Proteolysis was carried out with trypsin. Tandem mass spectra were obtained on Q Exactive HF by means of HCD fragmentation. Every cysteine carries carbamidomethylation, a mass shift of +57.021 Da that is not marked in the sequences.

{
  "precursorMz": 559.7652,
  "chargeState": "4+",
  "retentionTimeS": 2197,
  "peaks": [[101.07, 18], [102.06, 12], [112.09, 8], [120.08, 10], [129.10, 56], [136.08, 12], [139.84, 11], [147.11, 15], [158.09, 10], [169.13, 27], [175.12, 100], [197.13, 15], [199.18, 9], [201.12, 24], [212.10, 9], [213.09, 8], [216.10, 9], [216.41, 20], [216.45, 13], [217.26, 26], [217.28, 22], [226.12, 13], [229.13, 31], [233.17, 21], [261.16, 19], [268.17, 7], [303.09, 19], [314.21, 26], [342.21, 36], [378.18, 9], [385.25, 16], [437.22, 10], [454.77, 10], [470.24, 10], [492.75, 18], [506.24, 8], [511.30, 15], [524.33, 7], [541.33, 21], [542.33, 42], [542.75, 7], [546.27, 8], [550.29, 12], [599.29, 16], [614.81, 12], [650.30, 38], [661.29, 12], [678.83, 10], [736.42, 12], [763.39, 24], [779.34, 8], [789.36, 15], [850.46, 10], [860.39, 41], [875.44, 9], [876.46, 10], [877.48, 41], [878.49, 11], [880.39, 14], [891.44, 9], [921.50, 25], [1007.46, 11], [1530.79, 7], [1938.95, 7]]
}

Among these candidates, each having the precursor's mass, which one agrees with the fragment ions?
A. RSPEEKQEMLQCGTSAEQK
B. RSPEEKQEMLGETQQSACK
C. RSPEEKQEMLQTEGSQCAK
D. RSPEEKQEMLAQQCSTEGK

C fits best. Matched b and y ions by option: 8 for A, 6 for B, 11 for C and 5 for D.

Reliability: very strong
Labelled peaks: imm. Q at 101.07, imm. E at 102.06, imm. R-NH3 at 112.09, y1-H2O at 129.10, y1 at 147.11, y2-NH3 at 201.12, y3 at 378.18, b4 at 470.24, b8 2+ at 492.75, y4 at 506.24, b5 at 599.29, b10 2+ at 614.81, y6 at 650.30, b11 2+ at 678.83, y7 at 779.34, y8 at 880.39